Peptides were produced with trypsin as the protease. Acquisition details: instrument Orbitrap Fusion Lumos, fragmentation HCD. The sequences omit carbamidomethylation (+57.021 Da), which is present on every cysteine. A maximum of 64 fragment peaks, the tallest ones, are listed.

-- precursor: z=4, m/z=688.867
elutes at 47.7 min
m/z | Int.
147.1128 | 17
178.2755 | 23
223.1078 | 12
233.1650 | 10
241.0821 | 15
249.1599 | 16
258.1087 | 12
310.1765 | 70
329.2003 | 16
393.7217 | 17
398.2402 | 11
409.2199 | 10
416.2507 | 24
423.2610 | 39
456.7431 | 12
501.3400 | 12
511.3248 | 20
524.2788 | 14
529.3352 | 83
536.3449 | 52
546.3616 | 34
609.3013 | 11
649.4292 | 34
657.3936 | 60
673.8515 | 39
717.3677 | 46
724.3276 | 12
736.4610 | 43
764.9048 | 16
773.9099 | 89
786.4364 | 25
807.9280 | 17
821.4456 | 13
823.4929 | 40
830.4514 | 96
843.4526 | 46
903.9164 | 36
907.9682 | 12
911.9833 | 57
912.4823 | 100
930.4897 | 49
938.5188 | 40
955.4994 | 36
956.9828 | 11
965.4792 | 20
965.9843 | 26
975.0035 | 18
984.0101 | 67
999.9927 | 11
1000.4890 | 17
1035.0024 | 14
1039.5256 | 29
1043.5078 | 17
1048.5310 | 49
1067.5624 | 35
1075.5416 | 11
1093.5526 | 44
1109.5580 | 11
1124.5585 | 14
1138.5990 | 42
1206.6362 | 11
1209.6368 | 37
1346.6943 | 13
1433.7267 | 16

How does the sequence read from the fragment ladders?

Precursor neutral mass is 2751.439 Da (m/z 688.867, charge state 4+).

From the C-terminus, the y series, with water plus one proton (19.018) as its origin:
y1 147.1128: +128.0950 = K
y2 310.1765: +163.0637 = Y
y3 423.2610: +113.0845 = L/I
y4 536.3449: +113.0839 = L/I
y5 649.4292: +113.0843 = L/I
y6 736.4610: +87.0318 = S
y7 823.4929: +87.0319 = S
y8 938.5188: +115.0259 = D
y9 1067.5624: +129.0436 = E
y10 1138.5990: +71.0366 = A
y11 1209.6368: +71.0378 = A
y12 1346.6943: +137.0575 = H
y13 1433.7267: +87.0324 = S
From the last y ion to the intact peptide (MH+): 1318.72 = a gap, left open

The b series is read from the N-terminus and starts from a proton (1.007):
b(n) 416.2507: +415.2434 = a gap, left open
b(n) 529.3352: +113.0845 = L/I
b(n) 657.3936: +128.0584 = Q
b(n) 786.4364: +129.0428 = E
b(n) 843.4526: +57.0162 = G
b(n) 930.4897: +87.0371 = S
b(n) 1093.5526: +163.0629 = Y
b(n) 1206.6362: +113.0836 = L/I

From b 1206.6362, y 1433.7267 and the neutral mass: 113.09 = L/I

These singly charged ions give only part of the sequence: {415.2434}LQEGSYLLSHAAEDSSLLLYK. Leu and Ile weigh the same, so both are written L.

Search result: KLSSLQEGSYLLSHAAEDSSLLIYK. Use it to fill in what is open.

415.2434 Da is KLSS, whose residues add up to 415.243.
Its calculated mass is 2751.433 Da, and the precursor gives 2751.439.

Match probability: 99%
What each peak is: 147.1128 [y1], 310.1765 [y2], 423.2610 [y3], 536.3449 [y4], 649.4292 [y5], 736.4610 [y6], 823.4929 [y7], 938.5188 [y8], 1067.5624 [y9], 1138.5990 [y10], 1209.6368 [y11], 1346.6943 [y12], 673.8515 [y12++], 1433.7267 [y13], 717.3677 [y13++], 773.9099 [y14++], 830.4514 [y15++], 911.9833 [y16++], 955.4994 [y17++], 984.0101 [y18++], 1048.5310 [y19++], 416.2507 [b4], 529.3352 [b5], 657.3936 [b6], 329.2003 [b6++], 786.4364 [b7], 393.7217 [b7++], 843.4526 [b8], 930.4897 [b9], 1093.5526 [b10], 1206.6362 [b11], 807.9280 [b15++], 907.9682 [b17++], 965.4792 [b18++], 764.9048 [y14-H2O++], 821.4456 [y15-H2O++], 975.0035 [y18-H2O++], 1039.5256 [y19-H2O++], 398.2402 [b4-H2O], 511.3248 [b5-H2O], 912.4823 [b9-H2O], 456.7431 [b9-H2O++], 1075.5416 [b10-H2O], 999.9927 [b19-H2O++], 1000.4890 [b19-NH3++], 1043.5078 [b20-H2O++], 501.3400 [a5], 258.1087 [QE internal], 409.2199 [LSHA internal], 965.9843 [b18++ 13C]